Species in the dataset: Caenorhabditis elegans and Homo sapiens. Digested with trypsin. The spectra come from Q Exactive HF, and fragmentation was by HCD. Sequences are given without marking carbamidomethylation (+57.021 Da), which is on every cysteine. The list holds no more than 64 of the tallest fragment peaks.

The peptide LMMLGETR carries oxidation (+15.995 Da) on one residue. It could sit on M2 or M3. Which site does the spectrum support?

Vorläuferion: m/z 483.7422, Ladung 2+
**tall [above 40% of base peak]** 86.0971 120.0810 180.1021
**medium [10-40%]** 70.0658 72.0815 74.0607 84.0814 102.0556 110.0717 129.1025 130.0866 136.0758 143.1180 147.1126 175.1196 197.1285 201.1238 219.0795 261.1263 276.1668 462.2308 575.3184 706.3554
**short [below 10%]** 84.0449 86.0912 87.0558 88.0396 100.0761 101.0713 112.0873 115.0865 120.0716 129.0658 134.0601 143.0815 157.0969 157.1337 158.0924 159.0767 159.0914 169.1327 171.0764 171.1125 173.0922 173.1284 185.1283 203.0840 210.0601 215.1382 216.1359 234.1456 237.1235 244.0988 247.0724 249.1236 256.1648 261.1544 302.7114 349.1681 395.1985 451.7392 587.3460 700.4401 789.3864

The signal assigned to b2 at 261.1263 and y6 at 706.3554 is compatible with M2 and not with M3. The site is M2, that is, LM(+15.99)MLGETR.

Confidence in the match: confident, 99%
Peak labels:
- y1, 175.1196
- y2, 276.1668
- y4, 462.2308
- y5, 575.3184
- y6, 706.3554
- b2, 261.1263
- y1-17, 158.0924
- b2-64, 197.1285
- precursor-64(2+), 451.7392
- immonium T, 74.0607
- immonium E-18, 84.0449
- immonium L/I, 86.0971
- immonium E, 102.0556
- immonium R-17, 112.0873